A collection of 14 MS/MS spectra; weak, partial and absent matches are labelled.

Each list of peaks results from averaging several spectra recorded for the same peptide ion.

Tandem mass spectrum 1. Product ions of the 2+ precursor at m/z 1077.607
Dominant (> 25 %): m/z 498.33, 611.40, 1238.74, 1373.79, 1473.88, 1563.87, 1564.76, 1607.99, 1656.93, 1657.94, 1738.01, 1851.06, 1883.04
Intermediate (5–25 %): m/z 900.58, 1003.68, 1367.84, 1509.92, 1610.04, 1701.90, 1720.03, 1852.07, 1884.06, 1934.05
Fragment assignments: b12+ 1656.93 | y11+ 1238.74 | y4+ 498.33 | b12+ 13C 1657.94 | y5+ 611.40 | y14+ 1607.99 | b9+ 1373.79 | b14+ 1883.04 | b6+ 1003.68 | b14+ 13C 1884.06 | y15-NH3+ 1720.03
Interpretation: (itraq8)-LELQQSLEQVALPEPR
Est. probability: 90%
Lower-ranked matches: nothing close

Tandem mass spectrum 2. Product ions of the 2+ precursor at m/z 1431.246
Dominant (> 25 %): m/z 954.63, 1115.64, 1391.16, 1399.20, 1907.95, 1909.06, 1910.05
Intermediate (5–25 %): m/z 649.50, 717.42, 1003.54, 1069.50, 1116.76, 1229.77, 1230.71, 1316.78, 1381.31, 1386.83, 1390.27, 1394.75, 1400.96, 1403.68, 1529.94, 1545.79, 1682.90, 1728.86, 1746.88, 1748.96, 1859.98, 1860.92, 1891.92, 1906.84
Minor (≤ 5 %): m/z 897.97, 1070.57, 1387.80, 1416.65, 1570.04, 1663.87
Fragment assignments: b15+ 1907.95 | y5+ 954.63 | b15+ 13C 1909.06 | b8+ 1115.64 | y12+ 1746.88 | b11+ 1403.68 | b8+ 13C 1116.76 | b11-NH3+ 1386.83 | b9+ 1229.77 | b4-H2O+ 717.42 | y12-H2O+ 1728.86 | y6+ 1069.50 | y13+ 1859.98 | y13+ 13C 1860.92 | b10+ 1316.78 | y10+ 1545.79 | b13+ 1663.87 | b11-NH3+ 13C 1387.80 | y6+ 13C 1070.57
Interpretation: (itraq8)-LTESPGLINSSPYEDGWM(ox)IK(itraq8)
Est. probability: 70%
Lower-ranked matches: (itraq8)-LTESPGLINSSPYEDGW(ox)MIK(itraq8) (20%)
The site of the modification is ambiguous.

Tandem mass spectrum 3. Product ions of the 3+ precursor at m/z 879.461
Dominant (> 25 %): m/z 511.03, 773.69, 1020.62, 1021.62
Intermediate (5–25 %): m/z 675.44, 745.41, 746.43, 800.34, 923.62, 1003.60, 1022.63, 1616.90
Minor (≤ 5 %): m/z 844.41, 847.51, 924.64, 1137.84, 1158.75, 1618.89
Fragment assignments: b11++ 773.69 | y10+ 1020.62 | y10++ 511.03 | y10+ 13C 1021.62 | b12+ 1616.90 | b3+ 675.44 | b12-H2O++ or b12-NH3++ 800.34 | b4+ 746.43 | y9+ 923.62 | y9+ 13C 924.64 | a5+ 847.51
Interpretation: (itraq8)-ELQAEQNNSNLAPPAAVATHTR
Est. probability: 60%
Lower-ranked matches: nothing close

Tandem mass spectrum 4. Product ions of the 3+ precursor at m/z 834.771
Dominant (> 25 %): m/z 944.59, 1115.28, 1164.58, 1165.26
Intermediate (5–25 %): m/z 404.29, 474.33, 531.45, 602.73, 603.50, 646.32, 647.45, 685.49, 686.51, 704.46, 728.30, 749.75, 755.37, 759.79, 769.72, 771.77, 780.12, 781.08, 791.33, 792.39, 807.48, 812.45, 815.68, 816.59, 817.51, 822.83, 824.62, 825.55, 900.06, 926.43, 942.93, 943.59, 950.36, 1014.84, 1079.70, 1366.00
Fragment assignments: b21++ 1164.58 | b20++ 1115.28 | b7+ 944.59 | b4+ 647.45 | y15++ 780.12 | y7+ 791.33 | y6+ 704.46 | b16++ 900.06 | b19++ 1079.70
Interpretation: (itraq8)-N(deam)AGVPTVPGSDGLLQSTEEAVR
Est. probability: 70%
Lower-ranked matches: (itraq8)-NAGVPTVPGSDGLLQ(deam)STEEAVR (20%)
The site of the modification is ambiguous.

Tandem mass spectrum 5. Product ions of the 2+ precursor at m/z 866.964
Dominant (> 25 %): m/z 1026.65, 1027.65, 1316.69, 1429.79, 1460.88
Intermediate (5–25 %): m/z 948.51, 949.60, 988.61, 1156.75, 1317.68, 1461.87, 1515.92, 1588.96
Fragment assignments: y10+ 1026.65 | y10+ 13C 1027.65 | b6+ 988.61 | b8-H2O+ 1156.75
Interpretation: (itraq8)-LC(cam)EPALVSGEPTR
Est. probability: 60%
Lower-ranked matches: nothing close

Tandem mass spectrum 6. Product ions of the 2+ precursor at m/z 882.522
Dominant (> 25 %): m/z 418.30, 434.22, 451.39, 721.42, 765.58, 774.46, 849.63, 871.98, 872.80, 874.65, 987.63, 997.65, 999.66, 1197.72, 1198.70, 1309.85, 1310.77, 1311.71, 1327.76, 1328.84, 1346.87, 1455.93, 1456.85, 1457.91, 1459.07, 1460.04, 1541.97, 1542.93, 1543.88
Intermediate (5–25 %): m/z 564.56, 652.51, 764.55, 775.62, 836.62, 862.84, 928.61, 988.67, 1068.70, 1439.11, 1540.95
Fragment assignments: y1+ 451.39 | b4+ 765.58 | b1+ 418.30 | y7+ 999.66 | y10+ 1346.87 | y1-NH3+ 434.22 | b3+ 652.51 | y6+ 928.61 | b5+ 836.62
Interpretation: (itraq8)-LYAIATTSTSK(itraq8)
Est. probability: 99%
Lower-ranked matches: nothing close

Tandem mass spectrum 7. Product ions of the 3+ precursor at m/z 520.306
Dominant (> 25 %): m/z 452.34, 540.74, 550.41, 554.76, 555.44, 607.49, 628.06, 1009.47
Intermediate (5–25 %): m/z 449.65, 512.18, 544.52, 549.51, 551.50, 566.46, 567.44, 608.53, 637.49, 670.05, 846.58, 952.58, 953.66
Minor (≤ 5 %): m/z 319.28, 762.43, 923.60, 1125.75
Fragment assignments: b8++ 554.76 | y3+ 607.49 | b7+ 1009.47 | y2+ 550.41 | y3+ 13C 608.53 | b6+ 952.58 | y5++ 449.65 | b6+ 13C 953.66 | y2+ 13C 551.50
Interpretation: (itraq8)-ALGDYQGVK(itraq8)
Est. probability: 90%
Lower-ranked matches: nothing close

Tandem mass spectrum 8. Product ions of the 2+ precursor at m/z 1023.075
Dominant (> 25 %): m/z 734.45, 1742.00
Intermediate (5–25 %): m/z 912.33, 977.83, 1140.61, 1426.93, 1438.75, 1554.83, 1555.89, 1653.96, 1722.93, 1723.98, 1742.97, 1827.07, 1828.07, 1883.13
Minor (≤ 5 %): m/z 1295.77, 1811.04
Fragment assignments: b4+ 734.45 | y9+ 1426.93 | y11+ 1653.96 | y10+ 1554.83 | y10+ 13C 1555.89 | b7+ 1140.61 | b10+ 1438.75
Interpretation: (itraq8)-SVQDFC(cam)VANLK(itraq8)R
Est. probability: 99%
Lower-ranked matches: nothing close

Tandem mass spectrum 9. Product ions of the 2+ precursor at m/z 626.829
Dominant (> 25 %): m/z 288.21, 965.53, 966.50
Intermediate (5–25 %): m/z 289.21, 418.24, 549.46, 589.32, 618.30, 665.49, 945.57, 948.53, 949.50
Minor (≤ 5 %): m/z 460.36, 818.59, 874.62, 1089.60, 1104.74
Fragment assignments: b6+ 965.53 | y2+ 288.21 | b6+ 13C 966.50 | y5+ 589.32 | b6-NH3+ 948.53 | b6-NH3+ 13C 949.50 | b2+ 549.46 | y4+ 460.36
Interpretation: (itraq8)-MIDEGDLR
Est. probability: 98%
Lower-ranked matches: nothing close

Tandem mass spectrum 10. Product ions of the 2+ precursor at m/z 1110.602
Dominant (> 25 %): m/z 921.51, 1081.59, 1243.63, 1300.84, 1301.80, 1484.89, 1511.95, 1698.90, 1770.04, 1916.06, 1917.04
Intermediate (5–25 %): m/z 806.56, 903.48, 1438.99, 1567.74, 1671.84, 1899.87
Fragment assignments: y8+ 1300.84 | b12+ 1770.04 | b9+ 1484.89 | y8+ 13C 1301.80 | b7+ 1243.63 | b11+ 1698.90 | y10-NH3+ 1511.95 | b10-H2O+ 1567.74 | b5-NH3+ 903.48
Interpretation: (itraq8)-QQMIDC(cam)YIQTLAK(itraq8)
Est. probability: 90%
Lower-ranked matches: nothing close

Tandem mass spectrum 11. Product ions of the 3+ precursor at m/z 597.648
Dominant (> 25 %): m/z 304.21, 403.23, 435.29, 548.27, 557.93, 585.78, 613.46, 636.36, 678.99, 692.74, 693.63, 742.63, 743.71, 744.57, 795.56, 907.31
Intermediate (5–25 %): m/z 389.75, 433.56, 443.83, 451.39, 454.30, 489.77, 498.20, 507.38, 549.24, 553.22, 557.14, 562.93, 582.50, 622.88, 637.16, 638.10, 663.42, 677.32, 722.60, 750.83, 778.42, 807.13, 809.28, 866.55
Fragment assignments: b9++ 678.99 | b10++ 744.57 | y2+ 304.21 | y11++ 693.63 | b8-H2O++ 613.46 | b7++ 557.93 | y4+ 548.27 | y3+ 435.29 | b4+ 795.56 | b11++ 809.28 | y5+ 677.32 | b5+ 866.55 | b6++ 507.38 | y6+ 778.42 | y7-H2O++ 454.30 | y4+ 13C 549.24 | y6++ 389.75
Interpretation: (itraq8)-TFIEAFTEIMER
Est. probability: 99%
Lower-ranked matches: nothing close

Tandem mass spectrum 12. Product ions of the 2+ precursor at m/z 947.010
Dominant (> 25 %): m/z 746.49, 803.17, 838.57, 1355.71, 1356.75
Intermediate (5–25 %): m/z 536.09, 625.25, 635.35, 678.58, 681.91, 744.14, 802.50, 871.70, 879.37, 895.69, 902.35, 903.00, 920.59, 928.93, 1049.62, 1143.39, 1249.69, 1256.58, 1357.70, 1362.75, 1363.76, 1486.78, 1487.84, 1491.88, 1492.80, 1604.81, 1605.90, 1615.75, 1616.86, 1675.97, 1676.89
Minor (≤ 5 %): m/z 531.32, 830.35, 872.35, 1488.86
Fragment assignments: b11+ 1362.75 | b13+ 1604.81 | b14+ 1675.97 | b12+ 1491.88 | b12+ 13C 1492.80 | b7+ 920.59 | b11+ 13C 1363.76 | b10+ 1249.69 | b8+ 1049.62 | b13+ 13C 1605.90 | b14+ 13C 1676.89 | y5+ 531.32
Interpretation: (itraq8)-LASASSVEEALEIAQA
Est. probability: 90%
Lower-ranked matches: nothing close

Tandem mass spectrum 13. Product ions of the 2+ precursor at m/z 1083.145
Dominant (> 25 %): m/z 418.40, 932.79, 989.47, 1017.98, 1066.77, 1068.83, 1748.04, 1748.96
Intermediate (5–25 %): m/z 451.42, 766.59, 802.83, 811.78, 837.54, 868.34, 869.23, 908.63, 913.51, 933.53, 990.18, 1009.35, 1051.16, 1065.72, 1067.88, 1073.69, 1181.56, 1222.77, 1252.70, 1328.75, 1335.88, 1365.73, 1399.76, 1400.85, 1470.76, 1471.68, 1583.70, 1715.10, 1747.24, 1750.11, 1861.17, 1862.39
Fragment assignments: y15+ 1748.04 | y15+ 13C 1748.96 | b1+ 418.40 | y8+ 1066.77 | y10+ 1252.70 | y8+ 13C 1067.88 | y5+ 837.54 | y6+ 908.63 | b13+ 1470.76 | b12+ 1399.76 | b6+ 913.51 | y11+ 1365.73 | b15+ 1715.10 | y4+ 766.59 | y1+ 451.42 | y9+ 1181.56 | b13+ 13C 1471.68 | b11+ 1328.75 | b14+ 1583.70 | b12+ 13C 1400.85
Interpretation: (itraq8)-IPATLIADSAAAALMK(itraq8)
Est. probability: 99%
Lower-ranked matches: nothing close

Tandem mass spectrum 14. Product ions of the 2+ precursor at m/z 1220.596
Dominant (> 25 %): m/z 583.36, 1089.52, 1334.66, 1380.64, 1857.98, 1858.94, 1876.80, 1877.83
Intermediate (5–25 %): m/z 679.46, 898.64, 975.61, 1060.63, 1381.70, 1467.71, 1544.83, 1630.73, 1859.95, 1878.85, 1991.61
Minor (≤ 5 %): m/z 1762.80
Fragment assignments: b6+ 1089.52 | b12+ 1876.80 | b12+ 13C 1877.83 | b2+ 583.36 | y8-NH3+ 1334.66 | y12+ 1857.98 | y12+ 13C 1858.94 | b8+ 1380.64 | y6+ 1060.63 | y3+ 679.46 | b8+ 13C 1381.70 | b10+ 1630.73
Interpretation: (itraq8)-YDDLYDQYYSMDIK(itraq8)
Est. probability: 90%
Lower-ranked matches: nothing close

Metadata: Sample from Arabidopsis thaliana. How were the ions fragmented? By CID. Low-resolution MS/MS; allow 0.5 m/z on fragment masses.